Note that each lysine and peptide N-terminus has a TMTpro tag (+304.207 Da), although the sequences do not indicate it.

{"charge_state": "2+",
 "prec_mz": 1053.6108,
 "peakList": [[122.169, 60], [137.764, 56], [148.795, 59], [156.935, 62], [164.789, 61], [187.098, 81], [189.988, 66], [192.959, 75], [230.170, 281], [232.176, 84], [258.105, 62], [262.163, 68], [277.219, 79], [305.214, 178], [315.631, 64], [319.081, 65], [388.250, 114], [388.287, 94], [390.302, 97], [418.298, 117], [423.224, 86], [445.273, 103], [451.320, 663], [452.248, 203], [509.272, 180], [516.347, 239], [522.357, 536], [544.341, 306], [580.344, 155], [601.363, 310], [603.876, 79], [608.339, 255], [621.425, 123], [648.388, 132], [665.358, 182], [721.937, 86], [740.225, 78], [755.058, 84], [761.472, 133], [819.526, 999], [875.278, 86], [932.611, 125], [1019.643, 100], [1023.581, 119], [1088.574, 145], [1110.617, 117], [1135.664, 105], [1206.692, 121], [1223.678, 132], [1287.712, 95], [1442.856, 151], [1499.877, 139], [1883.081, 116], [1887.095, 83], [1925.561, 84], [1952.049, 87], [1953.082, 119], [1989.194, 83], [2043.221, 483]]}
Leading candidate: M(ox)GVGPPLDSIPTVAK
Probability correct: 0.99
Calculated monoisotopic mass: 2105.2052 Da; Error: +0.9 ppm; Matched intensity: 51%; Bonds covered: 10 of 14; Measured neutral mass: 2105.207 Da
Identified fragments: cleaved tag at 305.214 | int PPLD at 423.224 | b2-CH4SO+ at 445.273 | y1+ at 451.320 | b1+ at 452.248 | b2+ at 509.272 | y2+ at 522.357 | b3-CH4SO+ at 544.341 | a3+ at 580.344 | b4-CH4SO+ at 601.363 | b3+ at 608.339 | y3+ at 621.425 | b4+ at 665.358 | y5+ at 819.526 | y6+ at 932.611 | y7+ at 1019.643 | b8-CH4SO+ at 1023.581 | b9-CH4SO+ at 1110.617

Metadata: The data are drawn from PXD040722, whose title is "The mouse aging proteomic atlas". Biological source: Mus musculus. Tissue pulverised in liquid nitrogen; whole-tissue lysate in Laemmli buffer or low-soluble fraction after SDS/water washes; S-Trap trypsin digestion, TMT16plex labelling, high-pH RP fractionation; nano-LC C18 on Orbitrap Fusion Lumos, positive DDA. Protease for the digest: trypsin. For these measurements the instrument was Orbitrap Fusion Lumos.